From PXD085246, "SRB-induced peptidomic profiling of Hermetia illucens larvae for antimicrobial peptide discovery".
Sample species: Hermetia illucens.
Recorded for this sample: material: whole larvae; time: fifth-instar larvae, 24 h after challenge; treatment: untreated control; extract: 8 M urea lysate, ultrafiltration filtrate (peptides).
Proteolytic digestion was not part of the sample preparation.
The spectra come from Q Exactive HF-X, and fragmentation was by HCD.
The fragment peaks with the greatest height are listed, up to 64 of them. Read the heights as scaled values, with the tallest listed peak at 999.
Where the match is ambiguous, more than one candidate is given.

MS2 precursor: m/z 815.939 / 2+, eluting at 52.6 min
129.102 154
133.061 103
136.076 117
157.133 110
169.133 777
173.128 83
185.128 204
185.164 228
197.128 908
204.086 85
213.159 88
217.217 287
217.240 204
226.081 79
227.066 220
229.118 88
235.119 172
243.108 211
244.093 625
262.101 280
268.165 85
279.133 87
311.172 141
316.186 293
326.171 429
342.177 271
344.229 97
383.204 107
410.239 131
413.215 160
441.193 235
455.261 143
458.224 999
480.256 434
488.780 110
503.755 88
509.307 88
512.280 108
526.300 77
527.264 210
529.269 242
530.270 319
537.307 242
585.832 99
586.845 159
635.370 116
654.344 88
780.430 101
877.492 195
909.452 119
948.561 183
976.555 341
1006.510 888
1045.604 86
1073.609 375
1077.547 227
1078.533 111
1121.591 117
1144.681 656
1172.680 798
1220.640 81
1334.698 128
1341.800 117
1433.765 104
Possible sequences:
1. IVGGQVAPPNAFPHQV	0.90
Elemental formula: C75H115N21O20 | Theoretical neutral mass: 1629.8627 Da | Explained intensity: 17% | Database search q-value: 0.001 | Source protein: Peptidase S1 domain-containing protein (HERILL_LOCUS5552, A0A7R8UL68) | Observed mass: 1629.863 Da | Order not fixed by the main ion series: I1-V2, G3-Q5, P9-F12, H14-V16
Labelled peaks: y3 +HQV at 383.204, y4 +P at 480.256, y8 at 909.452, y9 +P at 1006.510, y9(2+) at 503.755, y10 +A at 1077.547, b2 +IV at 213.159, b5 +GGQ at 455.261, y2-NH3 at 229.118, b6-NH3 at 537.307, a2 at 185.164